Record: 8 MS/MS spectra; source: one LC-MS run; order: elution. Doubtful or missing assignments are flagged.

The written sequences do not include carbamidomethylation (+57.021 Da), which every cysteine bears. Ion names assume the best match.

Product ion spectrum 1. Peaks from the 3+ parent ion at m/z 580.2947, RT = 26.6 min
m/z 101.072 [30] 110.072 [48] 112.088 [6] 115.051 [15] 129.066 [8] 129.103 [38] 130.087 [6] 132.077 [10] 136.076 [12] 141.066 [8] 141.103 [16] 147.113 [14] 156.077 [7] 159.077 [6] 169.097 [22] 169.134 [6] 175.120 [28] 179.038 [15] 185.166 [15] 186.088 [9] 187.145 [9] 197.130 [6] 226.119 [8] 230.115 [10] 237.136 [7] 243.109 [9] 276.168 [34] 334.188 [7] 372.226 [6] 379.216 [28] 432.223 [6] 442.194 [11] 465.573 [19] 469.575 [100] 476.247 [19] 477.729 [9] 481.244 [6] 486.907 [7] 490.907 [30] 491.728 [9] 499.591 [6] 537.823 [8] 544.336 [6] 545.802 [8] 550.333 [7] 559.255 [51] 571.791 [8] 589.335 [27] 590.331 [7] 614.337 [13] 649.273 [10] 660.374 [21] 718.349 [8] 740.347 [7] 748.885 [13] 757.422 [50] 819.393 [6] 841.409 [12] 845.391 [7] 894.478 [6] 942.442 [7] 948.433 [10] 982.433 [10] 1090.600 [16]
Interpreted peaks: 175.120 -> y1 +R, 276.168 -> y2 +T, 476.247 -> y4 +AE, 589.335 -> y5 +I, 660.374 -> y6 +A, 757.422 -> y7 +P, 379.216 -> y7++, 894.478 -> y8 +H, 1090.600 -> y10 +PV, 545.802 -> y10++, 614.337 -> y11++ +H, 748.885 -> y14++ +GPD, 499.591 -> y14+++, 115.051 -> b2 +GG, 243.109 -> b3 +Q, 649.273 -> b7, 845.391 -> b9 +PV, 982.433 -> b10 +H, 491.728 -> b10++, 230.115 -> y4-NH3++, 334.188 -> int. HPV, 101.072 -> immonium Q, 110.072 -> immonium H, 112.088 -> immonium R-NH3
Proposed sequence: GGQGPDHPVHPAIAETR (prob. 99%)
Calculated mass: 1737.8547 Da | Matched intensity: 44%

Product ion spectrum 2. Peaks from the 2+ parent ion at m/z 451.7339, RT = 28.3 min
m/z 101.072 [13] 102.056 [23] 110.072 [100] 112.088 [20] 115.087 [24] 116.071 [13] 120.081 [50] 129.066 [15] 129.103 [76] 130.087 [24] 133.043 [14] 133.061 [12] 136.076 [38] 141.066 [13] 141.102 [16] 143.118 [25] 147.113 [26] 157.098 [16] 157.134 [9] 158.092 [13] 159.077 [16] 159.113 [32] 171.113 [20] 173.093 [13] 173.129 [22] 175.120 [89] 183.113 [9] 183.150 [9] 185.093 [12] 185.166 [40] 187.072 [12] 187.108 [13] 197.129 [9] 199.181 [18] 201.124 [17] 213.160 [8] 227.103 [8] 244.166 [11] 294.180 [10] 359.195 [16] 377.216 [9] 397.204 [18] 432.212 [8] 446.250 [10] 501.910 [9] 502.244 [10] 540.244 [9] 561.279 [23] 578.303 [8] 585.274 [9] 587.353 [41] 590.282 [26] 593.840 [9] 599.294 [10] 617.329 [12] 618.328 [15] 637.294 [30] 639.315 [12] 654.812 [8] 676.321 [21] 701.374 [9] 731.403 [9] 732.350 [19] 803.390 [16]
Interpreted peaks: 175.120 -> y1 +R, 617.329 -> y5, 732.350 -> y6 +D, 803.390 -> y7 +A, 171.113 -> b2 +VA, 599.294 -> b6, 158.092 -> y1-NH3, 143.118 -> a2, 102.056 -> immonium E, 112.088 -> immonium R-NH3
Proposed sequence: VADELAER (prob. 80%)

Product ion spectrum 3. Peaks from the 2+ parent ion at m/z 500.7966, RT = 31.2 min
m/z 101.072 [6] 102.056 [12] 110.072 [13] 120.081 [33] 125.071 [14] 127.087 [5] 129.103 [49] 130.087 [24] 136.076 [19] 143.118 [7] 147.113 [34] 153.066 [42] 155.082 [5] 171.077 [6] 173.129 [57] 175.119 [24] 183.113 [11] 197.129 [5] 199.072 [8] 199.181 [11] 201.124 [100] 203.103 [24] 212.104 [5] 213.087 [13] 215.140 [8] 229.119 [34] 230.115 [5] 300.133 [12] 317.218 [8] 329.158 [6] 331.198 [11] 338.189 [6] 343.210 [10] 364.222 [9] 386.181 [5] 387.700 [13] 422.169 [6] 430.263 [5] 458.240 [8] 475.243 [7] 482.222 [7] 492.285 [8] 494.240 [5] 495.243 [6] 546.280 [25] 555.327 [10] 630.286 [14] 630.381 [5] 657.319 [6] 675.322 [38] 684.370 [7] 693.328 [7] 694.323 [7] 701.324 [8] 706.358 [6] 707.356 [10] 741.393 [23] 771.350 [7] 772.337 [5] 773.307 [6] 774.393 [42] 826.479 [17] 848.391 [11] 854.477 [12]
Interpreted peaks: 147.113 -> y1 +K, 317.218 -> y3 +GL, 555.327 -> b5, 684.370 -> b6 +E, 741.393 -> b7 +G, 854.477 -> b8 +L, 129.103 -> y1-H2O, 130.087 -> y1-NH3, 826.479 -> a8, 492.285 -> parent-NH3++, 102.056 -> immonium E
Proposed sequence: RLGVEEGLK (prob. 60%)

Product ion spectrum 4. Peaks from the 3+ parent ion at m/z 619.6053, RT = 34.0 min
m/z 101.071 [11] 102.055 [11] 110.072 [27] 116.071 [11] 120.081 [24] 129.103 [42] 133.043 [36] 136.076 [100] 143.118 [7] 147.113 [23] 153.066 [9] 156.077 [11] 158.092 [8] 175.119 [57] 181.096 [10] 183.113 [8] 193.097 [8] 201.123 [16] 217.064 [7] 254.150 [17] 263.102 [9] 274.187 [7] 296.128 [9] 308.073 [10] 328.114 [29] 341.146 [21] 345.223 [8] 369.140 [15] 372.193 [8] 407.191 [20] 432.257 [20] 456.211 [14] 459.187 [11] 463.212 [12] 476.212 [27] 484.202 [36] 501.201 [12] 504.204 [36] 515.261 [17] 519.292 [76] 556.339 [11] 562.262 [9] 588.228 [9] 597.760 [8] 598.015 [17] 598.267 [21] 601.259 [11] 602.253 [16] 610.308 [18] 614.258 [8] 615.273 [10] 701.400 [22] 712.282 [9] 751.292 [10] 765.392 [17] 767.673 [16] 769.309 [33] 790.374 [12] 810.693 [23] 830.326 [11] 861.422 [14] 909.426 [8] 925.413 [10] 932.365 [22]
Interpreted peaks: 175.119 -> y1 +R, 274.187 -> y2 +V, 345.223 -> y3 +A, 432.257 -> y4 +S, 519.292 -> y5 +S, 765.392 -> y7 +M[Oxidation]V, 925.413 -> y8 +C, 463.212 -> y8++, 712.282 -> b7, 769.309 -> b8 +G, 932.365 -> b9 +Y, 158.092 -> y1-NH3, 861.422 -> y8-CH4SO, 751.292 -> b8-H2O, 598.267 -> parent-CH4SO+++, 102.055 -> immonium E, 110.072 -> immonium H, 133.043 -> immonium C(cam), 136.076 -> immonium Y
Proposed sequence: TGHTDEAGYCM[Oxidation]VSSAVR (prob. 99%)
Calculated mass: 1855.7829 Da | Matched intensity: 42%

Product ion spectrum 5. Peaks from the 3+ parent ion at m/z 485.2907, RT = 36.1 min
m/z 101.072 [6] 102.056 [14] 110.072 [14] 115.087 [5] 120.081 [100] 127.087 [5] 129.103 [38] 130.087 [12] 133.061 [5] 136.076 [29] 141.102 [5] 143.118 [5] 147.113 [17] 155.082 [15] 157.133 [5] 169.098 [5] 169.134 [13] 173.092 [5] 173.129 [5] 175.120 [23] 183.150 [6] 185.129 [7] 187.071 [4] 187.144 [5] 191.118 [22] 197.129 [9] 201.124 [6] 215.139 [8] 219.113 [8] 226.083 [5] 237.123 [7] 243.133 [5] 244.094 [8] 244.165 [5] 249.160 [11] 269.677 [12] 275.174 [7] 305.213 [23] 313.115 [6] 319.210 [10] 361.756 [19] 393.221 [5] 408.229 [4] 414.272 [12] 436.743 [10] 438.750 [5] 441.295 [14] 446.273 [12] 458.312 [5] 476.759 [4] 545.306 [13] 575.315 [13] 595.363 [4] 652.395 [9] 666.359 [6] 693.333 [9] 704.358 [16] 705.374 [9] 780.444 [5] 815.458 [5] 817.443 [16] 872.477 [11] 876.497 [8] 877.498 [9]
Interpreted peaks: 175.120 -> y1 +R, 446.273 -> y4 +GLT, 575.315 -> y5 +E, 704.358 -> y6 +E, 817.443 -> y7 +L, 441.295 -> b4, 269.677 -> b5++ +P, 319.210 -> b6++ +V, 102.056 -> immonium E
Proposed sequence: RGVKPVLEEGLTR (prob. 99%)
Calculated mass: 1452.8413 Da | Matched intensity: 18%

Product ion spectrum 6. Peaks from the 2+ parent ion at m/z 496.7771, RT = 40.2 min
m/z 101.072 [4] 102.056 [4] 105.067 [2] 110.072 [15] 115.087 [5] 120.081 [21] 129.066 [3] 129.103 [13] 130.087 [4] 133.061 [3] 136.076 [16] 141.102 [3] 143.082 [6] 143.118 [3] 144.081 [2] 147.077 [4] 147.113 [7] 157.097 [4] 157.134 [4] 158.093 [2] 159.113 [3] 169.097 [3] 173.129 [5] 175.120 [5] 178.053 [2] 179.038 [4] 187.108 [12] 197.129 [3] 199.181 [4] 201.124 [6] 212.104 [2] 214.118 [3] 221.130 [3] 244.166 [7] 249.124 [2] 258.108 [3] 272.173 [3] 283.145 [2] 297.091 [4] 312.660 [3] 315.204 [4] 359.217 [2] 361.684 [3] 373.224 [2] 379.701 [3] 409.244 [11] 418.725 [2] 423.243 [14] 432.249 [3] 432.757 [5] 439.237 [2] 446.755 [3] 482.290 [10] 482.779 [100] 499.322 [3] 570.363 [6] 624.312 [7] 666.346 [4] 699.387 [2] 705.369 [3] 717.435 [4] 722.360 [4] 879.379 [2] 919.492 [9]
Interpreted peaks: 147.113 -> y1 +K, 244.166 -> y2 +P, 315.204 -> y3 +A, 499.322 -> y5 +AI, 570.363 -> y6 +A, 717.435 -> y7 +F, 359.217 -> y7++, 129.103 -> y1-H2O, 130.087 -> y1-NH3, 258.108 -> b3-H2O, 147.077 -> a2, 120.081 -> immonium F
Proposed sequence: SSTFAAIAPK (prob. 90%)
Calculated mass: 991.5338 Da | Matched intensity: 19%

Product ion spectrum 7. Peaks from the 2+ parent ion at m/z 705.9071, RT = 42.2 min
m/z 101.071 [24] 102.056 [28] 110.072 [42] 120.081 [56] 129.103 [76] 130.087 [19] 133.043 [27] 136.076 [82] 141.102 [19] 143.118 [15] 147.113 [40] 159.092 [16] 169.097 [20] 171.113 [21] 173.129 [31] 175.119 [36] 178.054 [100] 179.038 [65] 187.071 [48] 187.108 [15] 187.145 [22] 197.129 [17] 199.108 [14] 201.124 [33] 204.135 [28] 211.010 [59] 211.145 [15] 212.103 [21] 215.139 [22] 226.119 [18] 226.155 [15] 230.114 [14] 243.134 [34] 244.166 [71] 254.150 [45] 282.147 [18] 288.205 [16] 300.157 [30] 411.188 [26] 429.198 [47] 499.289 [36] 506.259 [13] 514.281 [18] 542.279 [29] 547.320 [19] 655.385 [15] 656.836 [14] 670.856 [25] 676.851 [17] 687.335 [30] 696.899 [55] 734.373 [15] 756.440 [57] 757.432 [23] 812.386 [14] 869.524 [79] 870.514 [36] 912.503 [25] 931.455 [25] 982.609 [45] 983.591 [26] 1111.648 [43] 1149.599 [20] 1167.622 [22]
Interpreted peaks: 147.113 -> y1 +K, 244.166 -> y2 +P, 499.289 -> y5 +PGT, 655.385 -> y6 +R, 756.440 -> y7 +T, 869.524 -> y8 +I, 982.609 -> y9 +I, 1111.648 -> y10 +E, 187.071 -> b2 +EG, 300.157 -> b3 +I, 429.198 -> b4 +E, 542.279 -> b5 +I, 912.503 -> b8 +ITR, 1167.622 -> b11 +PGT, 129.103 -> y1-H2O, 130.087 -> y1-NH3, 226.155 -> y2-H2O, 547.320 -> y10-H2O++, 282.147 -> b3-H2O, 411.188 -> b4-H2O, 102.056 -> a1, 696.899 -> parent-H2O++
Proposed sequence: EGIEIITRPGTPK (prob. 99%)
Calculated mass: 1409.7878 Da | Matched intensity: 41%

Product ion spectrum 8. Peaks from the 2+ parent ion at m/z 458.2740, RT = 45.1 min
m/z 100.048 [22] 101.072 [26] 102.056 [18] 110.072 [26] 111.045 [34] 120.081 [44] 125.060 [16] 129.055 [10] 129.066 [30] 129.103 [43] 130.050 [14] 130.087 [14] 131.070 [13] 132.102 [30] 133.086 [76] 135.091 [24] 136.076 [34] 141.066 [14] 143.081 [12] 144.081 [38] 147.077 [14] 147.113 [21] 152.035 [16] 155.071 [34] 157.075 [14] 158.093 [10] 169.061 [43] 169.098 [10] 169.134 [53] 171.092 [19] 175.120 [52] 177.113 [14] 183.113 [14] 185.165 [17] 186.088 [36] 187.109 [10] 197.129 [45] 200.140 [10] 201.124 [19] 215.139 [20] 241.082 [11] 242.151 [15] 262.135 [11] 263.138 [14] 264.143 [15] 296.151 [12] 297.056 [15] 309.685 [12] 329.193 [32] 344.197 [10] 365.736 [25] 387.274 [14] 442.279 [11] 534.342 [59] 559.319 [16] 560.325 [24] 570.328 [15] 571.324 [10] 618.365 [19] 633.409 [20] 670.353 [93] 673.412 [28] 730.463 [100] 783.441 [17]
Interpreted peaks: 175.120 -> y1 +R, 387.274 -> y3 +IV, 534.342 -> y4 +F, 633.409 -> y5 +V, 730.463 -> y6 +P, 365.736 -> y6++, 186.088 -> b2 +GQ, 169.061 -> b2-NH3, 158.093 -> a2, 344.197 -> int. PVF, 101.072 -> immonium Q, 120.081 -> immonium F
Proposed sequence: GQPVFIVR (prob. 85%)
Calculated mass: 914.5338 Da | Matched intensity: 27%

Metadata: Cleaved with trypsin. Tandem mass spectra were obtained on Q Exactive by means of HCD fragmentation.